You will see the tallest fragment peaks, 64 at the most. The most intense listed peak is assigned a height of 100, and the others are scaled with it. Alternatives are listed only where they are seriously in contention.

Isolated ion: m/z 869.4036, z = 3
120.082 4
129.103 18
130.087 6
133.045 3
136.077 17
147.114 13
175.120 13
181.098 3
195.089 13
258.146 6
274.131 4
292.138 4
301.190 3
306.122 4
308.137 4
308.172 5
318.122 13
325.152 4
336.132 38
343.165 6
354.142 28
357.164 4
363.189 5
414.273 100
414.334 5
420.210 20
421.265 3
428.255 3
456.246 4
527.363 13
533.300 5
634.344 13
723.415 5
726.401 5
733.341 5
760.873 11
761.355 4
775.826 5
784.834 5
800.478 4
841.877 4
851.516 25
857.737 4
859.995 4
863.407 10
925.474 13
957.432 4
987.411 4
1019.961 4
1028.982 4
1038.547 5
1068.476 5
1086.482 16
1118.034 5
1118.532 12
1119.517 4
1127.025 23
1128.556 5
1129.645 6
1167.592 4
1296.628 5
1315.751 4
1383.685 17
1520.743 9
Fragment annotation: 336.132 = b3-H2O | 354.142 = b3 | 1127.025 = y19++ | 420.210 = y4 | 129.103 = y1-H2O | 136.077 = imm(Y) | 1383.685 = y12 | 1086.482 = b9 | 147.114 = y1 | 634.344 = y6 | 925.474 = y8 | 1118.532 = y19-NH3++ | 760.873 = y13++ | 863.407 = precursor-H2O+++ | 1520.743 = y13 | 258.146 = y2-H2O | 130.087 = y1-NH3 | 533.300 = y5 | 363.189 = y3 | 775.826 = b13-H2O++ | 1038.547 = y9 | 1068.476 = b9-H2O | 1118.034 = y19-H2O++ | 733.341 = internal PVC(cam)YNV | 784.834 = b13++ | 1296.628 = y11 | 357.164 = internal PVC(cam) | 987.411 = b8 | 1167.592 = y10 | 1028.982 = y17++ | 1019.961 = y17-H2O++ | 133.045 = imm(C(cam))
Putative peptide: ESHPVC(cam)YNVHSEELYQTIGSEK (near certain)
Modified residues: carbamidomethylation on C6 | Molecular formula: C112H168N30O40S | Theoretical neutral mass: 2605.1755 Da | Mass error: +5.2 ppm | Explained intensity: 54% | Bonds covered: 14 of 21 | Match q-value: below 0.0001 | Measured neutral mass: 2605.189 Da

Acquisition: The specimen is from Arabidopsis thaliana. Protease for the digest: trypsin. The mass spectrometer was Q Exactive.